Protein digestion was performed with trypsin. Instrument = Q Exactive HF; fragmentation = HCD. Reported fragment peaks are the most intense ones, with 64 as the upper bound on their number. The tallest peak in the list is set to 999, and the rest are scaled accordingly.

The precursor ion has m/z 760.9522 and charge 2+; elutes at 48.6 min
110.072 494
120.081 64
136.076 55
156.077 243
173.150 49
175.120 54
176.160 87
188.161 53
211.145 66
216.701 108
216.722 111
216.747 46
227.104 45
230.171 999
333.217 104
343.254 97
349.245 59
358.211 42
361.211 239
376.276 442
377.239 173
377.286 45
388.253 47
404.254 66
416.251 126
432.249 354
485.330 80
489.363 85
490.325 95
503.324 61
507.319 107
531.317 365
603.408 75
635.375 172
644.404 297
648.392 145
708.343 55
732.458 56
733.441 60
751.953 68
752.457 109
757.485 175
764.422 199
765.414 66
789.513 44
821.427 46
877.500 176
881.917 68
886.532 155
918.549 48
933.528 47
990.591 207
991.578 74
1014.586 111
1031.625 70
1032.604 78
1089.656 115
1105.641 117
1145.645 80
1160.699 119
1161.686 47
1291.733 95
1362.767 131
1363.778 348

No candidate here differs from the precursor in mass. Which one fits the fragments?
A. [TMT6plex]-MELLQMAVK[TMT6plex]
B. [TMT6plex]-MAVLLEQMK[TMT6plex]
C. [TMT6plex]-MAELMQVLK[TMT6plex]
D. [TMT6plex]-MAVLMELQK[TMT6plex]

Which one? B, [TMT6plex]-MAVLLEQMK[TMT6plex].

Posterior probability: 0.99
Marked peaks: y1 at 376.276; y2 at 507.319; y3 at 635.375; y4 at 764.422; y5 at 877.500; y6 at 990.591; y7 at 1089.656; y8 at 1160.699; b1 at 361.211; b2 at 432.249; b3 at 531.317; b4 at 644.404; b5 at 757.485; b6 at 886.532; b7 at 1014.586; b8 at 1145.645; a1 at 333.217; a2 at 404.254; a3 at 503.324; parent-H2O^2 at 751.953; intact tag at 230.171; parent-H2O^2 13C at 752.457